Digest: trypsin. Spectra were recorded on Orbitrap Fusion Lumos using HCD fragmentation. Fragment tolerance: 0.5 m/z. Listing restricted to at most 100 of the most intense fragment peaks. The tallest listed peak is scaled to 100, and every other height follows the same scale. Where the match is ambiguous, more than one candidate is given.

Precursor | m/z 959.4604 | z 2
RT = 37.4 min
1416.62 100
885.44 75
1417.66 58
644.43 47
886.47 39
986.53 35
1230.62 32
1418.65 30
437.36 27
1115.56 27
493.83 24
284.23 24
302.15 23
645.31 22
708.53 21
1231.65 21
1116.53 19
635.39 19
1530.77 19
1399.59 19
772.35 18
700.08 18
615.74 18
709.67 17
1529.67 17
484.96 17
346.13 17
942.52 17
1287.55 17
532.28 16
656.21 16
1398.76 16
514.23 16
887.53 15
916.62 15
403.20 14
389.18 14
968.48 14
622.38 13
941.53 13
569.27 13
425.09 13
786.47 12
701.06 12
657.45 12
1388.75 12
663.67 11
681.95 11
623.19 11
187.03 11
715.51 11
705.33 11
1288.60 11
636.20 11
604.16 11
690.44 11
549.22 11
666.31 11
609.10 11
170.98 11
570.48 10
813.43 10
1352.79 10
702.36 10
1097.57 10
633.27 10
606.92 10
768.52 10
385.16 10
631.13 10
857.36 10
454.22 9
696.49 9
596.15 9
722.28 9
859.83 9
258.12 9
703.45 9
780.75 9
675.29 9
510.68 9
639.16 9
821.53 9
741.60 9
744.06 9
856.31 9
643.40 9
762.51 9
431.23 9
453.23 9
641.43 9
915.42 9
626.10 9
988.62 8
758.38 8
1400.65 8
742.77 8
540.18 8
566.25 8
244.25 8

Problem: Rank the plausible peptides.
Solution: {"VPAANGM[Oxidation]DITEDGEIIGLS": "98%"}

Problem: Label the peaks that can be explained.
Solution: b(14) = 1416.62, b(9) = 885.44, b(14) 13C = 1417.66, b(9) 13C = 886.47, b(10) = 986.53, b(12) = 1230.62, b(11) = 1115.56, b(12) 13C = 1231.65, b(11) 13C = 1116.53, b(15) 13C = 1530.77, b(14)-NH3 = 1399.59, b(8) = 772.35, b(15) = 1529.67, b(13) = 1287.55, y(4) = 389.18, b(10)-H2O = 968.48, b(13) 13C = 1288.60, b(11)-H2O = 1097.57, y(3)-H2O = 258.12, b(5) = 453.23, b(14)-NH3 13C = 1400.65

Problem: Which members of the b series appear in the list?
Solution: b5, b8, b9, b10, b11, b12, b13, b14 and b15.